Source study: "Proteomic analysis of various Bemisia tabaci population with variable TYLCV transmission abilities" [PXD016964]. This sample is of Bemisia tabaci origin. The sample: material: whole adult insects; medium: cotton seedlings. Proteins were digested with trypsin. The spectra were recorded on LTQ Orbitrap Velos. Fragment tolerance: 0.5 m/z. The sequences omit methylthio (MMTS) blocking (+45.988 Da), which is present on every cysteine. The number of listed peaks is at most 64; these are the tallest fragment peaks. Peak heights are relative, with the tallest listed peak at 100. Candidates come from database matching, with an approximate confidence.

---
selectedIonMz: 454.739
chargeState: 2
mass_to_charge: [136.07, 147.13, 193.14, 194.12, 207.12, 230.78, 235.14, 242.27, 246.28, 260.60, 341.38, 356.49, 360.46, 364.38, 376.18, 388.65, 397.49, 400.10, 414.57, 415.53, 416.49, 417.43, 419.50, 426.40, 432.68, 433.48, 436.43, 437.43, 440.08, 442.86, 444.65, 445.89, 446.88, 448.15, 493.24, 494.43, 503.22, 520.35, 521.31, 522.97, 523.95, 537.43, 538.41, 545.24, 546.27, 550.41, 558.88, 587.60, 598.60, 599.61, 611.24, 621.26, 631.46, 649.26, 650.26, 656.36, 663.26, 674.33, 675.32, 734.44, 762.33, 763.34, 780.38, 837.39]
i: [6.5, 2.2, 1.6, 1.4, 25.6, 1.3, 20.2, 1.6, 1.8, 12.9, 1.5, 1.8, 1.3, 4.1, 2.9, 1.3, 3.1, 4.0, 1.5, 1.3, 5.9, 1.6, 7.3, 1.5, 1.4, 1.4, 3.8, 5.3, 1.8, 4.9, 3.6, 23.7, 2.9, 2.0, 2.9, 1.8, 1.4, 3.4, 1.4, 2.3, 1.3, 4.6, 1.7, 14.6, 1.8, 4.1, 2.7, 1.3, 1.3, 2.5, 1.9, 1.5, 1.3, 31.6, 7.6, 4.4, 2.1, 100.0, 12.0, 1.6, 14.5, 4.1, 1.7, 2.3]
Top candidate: AYEEGLVK - 0.99
Modifications: none | Molecular formula: C41H65N9O14 | Theoretical neutral mass: 907.4651 Da | Matched intensity: 64% | Cleavages seen: 7 of 7 | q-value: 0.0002 | Source protein: tRNA (uracil(54)-C(5))-methyltransferase (BEMITA_LOCUS8888, A0A9P0AEL7) | Position in protein: 729-736
Fragment matches: 674.33 -> y6 | 207.12 -> a2 | 445.89 -> parent-H2O^2 | 235.14 -> b2 | 545.24 -> y5 | 762.33 -> b7 | 675.32 -> y6 M+1 | 419.50 -> y7^2 | 136.07 -> imm(Y) | 416.49 -> y4 | 656.36 -> y6-H2O | 763.34 -> b7 M+1 | 550.41 -> b5 | 493.24 -> b4 | 837.39 -> y7 | 147.13 -> y1 | 663.26 -> b6 | 546.27 -> y5 M+1 | 417.43 -> y4 M+1